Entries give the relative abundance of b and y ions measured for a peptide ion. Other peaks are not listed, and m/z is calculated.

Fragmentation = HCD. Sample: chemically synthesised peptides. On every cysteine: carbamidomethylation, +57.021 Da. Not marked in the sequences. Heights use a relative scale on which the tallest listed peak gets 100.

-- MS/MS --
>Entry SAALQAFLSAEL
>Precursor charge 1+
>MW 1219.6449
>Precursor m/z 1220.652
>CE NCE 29
Peak: 542.293 / 100 b6
Peak: 689.362 / 78 b7
Peak: 230.114 / 54 b3
Peak: 343.198 / 48 b4
Peak: 802.446 / 37 b8
Peak: 471.256 / 31 b5
Peak: 889.478 / 16 b9
Peak: 159.076 / 10 b2
Peak: 532.298 / 8 y5
Peak: 679.366 / 8 y6
Peak: 960.515 / 7 b10
Peak: 1089.557 / 5 b11
Peak: 750.403 / 4 y7
Peak: 878.462 / 3 y8
Peak: 132.102 / 1 y1

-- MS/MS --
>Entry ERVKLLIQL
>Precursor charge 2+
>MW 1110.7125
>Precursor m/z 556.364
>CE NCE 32
Peak: 852.567 / 100 b7
Peak: 739.482 / 93 b6
Peak: 260.160 / 42 y2
Peak: 626.398 / 37 b5
Peak: 490.816 / 28 b8^2
Peak: 370.245 / 20 b6^2
Peak: 426.787 / 19 b7^2
Peak: 513.314 / 17 b4
Peak: 132.102 / 9 y1
Peak: 313.703 / 7 b5^2
Peak: 373.245 / 7 y3
Peak: 491.842 / 7 y8^2
Peak: 980.625 / 7 b8
Peak: 286.151 / 6 b2
Peak: 385.219 / 6 b3
Peak: 599.413 / 2 y5
Peak: 826.576 / 1 y7

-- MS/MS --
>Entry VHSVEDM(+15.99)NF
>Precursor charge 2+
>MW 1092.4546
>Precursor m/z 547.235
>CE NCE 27
Peak: 814.340 / 100 b7
Peak: 928.383 / 75 b8
Peak: 166.086 / 73 y1
Peak: 667.305 / 69 b6
Peak: 407.674 / 52 b7^2
Peak: 237.135 / 45 b2
Peak: 552.278 / 41 b5
Peak: 280.129 / 37 y2
Peak: 423.235 / 15 b4
Peak: 334.156 / 13 b6^2
Peak: 324.167 / 12 b3
Peak: 464.695 / 12 b8^2
Peak: 427.165 / 4 y3
Peak: 542.192 / 4 y4

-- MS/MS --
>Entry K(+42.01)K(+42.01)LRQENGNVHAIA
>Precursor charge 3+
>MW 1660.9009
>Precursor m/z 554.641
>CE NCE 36
Peak: 576.810 / 100 b9^2
Peak: 626.344 / 45 b10^2
Peak: 1152.612 / 20 b9
Peak: 341.218 / 17 b2
Peak: 519.788 / 17 b8^2
Peak: 1251.680 / 16 b10
Peak: 694.873 / 12 b11^2
Peak: 305.705 / 8 b4^2
Peak: 369.735 / 8 b5^2
Peak: 491.277 / 8 b7^2
Peak: 203.139 / 7 y2
Peak: 411.235 / 7 y4
Peak: 434.256 / 6 b6^2
Peak: 610.404 / 6 b4
Peak: 867.505 / 6 b6
Peak: 661.352 / 3 y12^2
Peak: 738.462 / 3 b5
Peak: 681.368 / 2 y7
Peak: 795.411 / 2 y8
Peak: 1038.569 / 2 b8

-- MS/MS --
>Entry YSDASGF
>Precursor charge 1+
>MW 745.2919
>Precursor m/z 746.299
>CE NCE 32
Peak: 366.130 / 100 b3
Peak: 223.108 / 53 y2
Peak: 251.103 / 30 b2
Peak: 166.086 / 24 y1
Peak: 310.140 / 21 y3
Peak: 437.167 / 12 b4
Peak: 524.199 / 9 b5
Peak: 496.204 / 8 y5
Peak: 381.177 / 6 y4

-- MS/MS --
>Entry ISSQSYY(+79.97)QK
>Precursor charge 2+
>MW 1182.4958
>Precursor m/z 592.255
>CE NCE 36
Peak: 768.296 / 100 y5
Peak: 518.201 / 75 y3
Peak: 1070.419 / 48 y8
Peak: 681.264 / 45 y4
Peak: 983.387 / 39 y7
Peak: 201.123 / 33 b2
Peak: 275.171 / 16 y2
Peak: 147.113 / 10 y1
Peak: 341.136 / 2 y4^2
Peak: 448.681 / 2 y6^2

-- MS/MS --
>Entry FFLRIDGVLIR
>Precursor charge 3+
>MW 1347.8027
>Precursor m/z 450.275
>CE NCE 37
Peak: 557.377 / 100 y5
Peak: 175.119 / 79 y1
Peak: 601.374 / 79 y10^2
Peak: 527.840 / 71 y9^2
Peak: 672.404 / 43 y6
Peak: 785.488 / 28 y7
Peak: 401.287 / 24 y3
Peak: 288.203 / 18 y2
Peak: 471.298 / 4 y8^2
Peak: 500.355 / 4 y4
Peak: 295.144 / 3 b2

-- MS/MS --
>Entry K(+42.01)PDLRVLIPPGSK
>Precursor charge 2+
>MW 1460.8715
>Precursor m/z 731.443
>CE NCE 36
Peak: 485.272 / 100 y5
Peak: 977.614 / 98 b8
Peak: 864.530 / 44 b7
Peak: 388.219 / 37 y4
Peak: 432.769 / 15 b7^2
Peak: 540.350 / 12 y10^2
Peak: 376.227 / 9 b6^2
Peak: 489.311 / 9 b8^2
Peak: 751.446 / 9 b6
Peak: 147.113 / 8 y1
Peak: 234.145 / 8 y2
Peak: 1228.741 / 6 b11
Peak: 537.837 / 5 b9^2
Peak: 652.378 / 5 b5
Peak: 1079.693 / 5 y10
Peak: 1291.773 / 5 y12
Peak: 268.166 / 4 b2
Peak: 383.193 / 4 b3
Peak: 1194.720 / 4 y11
Peak: 291.166 / 3 y3
Peak: 646.390 / 2 y12^2
Peak: 1315.773 / 2 b12
Peak: 711.440 / 1 y7
Peak: 1074.667 / 1 b9

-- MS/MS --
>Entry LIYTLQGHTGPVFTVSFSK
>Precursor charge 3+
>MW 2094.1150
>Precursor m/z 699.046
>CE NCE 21
Peak: 934.981 / 100 y17^2
Peak: 227.175 / 33 b2
Peak: 853.449 / 18 y16^2
Peak: 802.925 / 10 y15^2
Peak: 746.383 / 8 y14^2
Peak: 682.354 / 6 y13^2
Peak: 390.239 / 4 b3
Peak: 991.523 / 4 y18^2
Peak: 491.286 / 3 b4
Peak: 815.430 / 3 y7
Peak: 506.279 / 2 y9^2
Peak: 668.361 / 2 y6
Peak: 468.245 / 1 y4
Peak: 640.854 / 1 b12^2